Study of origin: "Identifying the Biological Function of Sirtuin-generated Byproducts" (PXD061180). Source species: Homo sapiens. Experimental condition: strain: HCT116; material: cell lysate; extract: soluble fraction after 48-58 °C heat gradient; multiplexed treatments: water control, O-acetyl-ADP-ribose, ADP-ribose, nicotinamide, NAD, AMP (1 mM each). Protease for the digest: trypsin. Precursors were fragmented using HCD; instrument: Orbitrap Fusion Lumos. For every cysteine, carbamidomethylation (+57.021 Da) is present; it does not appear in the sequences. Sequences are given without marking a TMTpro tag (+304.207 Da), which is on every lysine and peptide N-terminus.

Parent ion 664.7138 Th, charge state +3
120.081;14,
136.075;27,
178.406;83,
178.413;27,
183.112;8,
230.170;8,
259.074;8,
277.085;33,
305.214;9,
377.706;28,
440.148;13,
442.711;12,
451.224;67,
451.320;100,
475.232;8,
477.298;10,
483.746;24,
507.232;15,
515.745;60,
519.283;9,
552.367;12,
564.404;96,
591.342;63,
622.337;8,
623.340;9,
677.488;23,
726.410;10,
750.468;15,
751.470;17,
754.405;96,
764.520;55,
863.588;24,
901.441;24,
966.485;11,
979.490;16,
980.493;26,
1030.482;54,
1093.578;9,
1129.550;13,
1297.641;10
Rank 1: TANYM(ox)EVVSLLK 99%
Mods: oxidation on M5 | Monoisotopic mass: 1991.1258 Da | Backbone bonds with an ion: 10 of 11 | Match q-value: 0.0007 | From protein: Glycerol-3-phosphate dehydrogenase, mitochondrial (GPD2, P43304) | Taxon: Homo sapiens | Observed mass: 1991.120 Da | Residues the ladder does not order: T1-A2
Labelled peaks:
136.075: imm(Y)
259.074: internal M(ox)E-H2O
277.085: internal M(ox)E
305.214: whole tag
440.148: internal YM(ox)E
451.320: y1
477.298: b2
564.404: y2
591.342: b3
677.488: y3
726.410: a4
754.405: b4
764.520: y4
863.588: y5
901.441: b5
966.485: b6-CH4SO
1030.482: b6
1129.550: b7
1297.641: b9-H2O